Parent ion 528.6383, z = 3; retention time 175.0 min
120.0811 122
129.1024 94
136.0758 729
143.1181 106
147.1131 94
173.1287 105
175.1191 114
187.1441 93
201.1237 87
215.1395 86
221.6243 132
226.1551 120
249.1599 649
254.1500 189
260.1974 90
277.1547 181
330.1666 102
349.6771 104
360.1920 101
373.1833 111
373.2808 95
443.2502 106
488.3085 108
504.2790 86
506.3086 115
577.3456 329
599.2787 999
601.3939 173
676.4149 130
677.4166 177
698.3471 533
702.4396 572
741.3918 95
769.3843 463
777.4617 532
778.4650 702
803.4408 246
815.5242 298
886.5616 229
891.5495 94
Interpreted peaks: 147.1131 -> y1; 260.1974 -> y2; 373.2808 -> y3; 187.1441 -> y3++; 488.3085 -> y4; 601.3939 -> y5; 702.4396 -> y6; 815.5242 -> y7; 886.5616 -> y8; 373.1833 -> b3; 599.2787 -> b5; 698.3471 -> b6; 349.6771 -> b6++; 769.3843 -> b7; 129.1024 -> y1-H2O; 741.3918 -> a7; 215.1395 -> int LT; 330.1666 -> int TLD; 443.2502 -> int LTLD
Call: RESPEVALTLDILK
Probability correct: 0.99
Other candidates: none
PTMs: none
Calculated monoisotopic mass: 1582.8930 Da
Mass error: +0.0 ppm
Cleavages seen: 10 of 13
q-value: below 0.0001
Protein: Dynein heavy chain, cytoplasmic (Dhc64C, P37276)
Position in protein: 292-305
Taxon: Drosophila melanogaster
Residues the ladder does not order: R1-S3, P4-E5
Likely also present: YLTVAAIFR/2 at m/z 527.31, with 175.1191 -> y1; 277.1547 -> b2; 506.3086 -> y4; 577.3456 -> y5; 676.4149 -> y6; 777.4617 -> y7

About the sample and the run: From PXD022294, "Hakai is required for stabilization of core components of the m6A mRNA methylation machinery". Species of origin: Drosophila melanogaster. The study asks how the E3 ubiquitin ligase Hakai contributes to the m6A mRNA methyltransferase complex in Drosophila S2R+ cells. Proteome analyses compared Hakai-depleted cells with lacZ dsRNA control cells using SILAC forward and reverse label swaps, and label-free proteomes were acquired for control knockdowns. The sample: strain: S2R+; material: cells; genotype: control knockdown (lacZ dsRNA). Digestion of the proteins employed trypsin. The spectra come from Q Exactive Plus, and fragmentation was by HCD.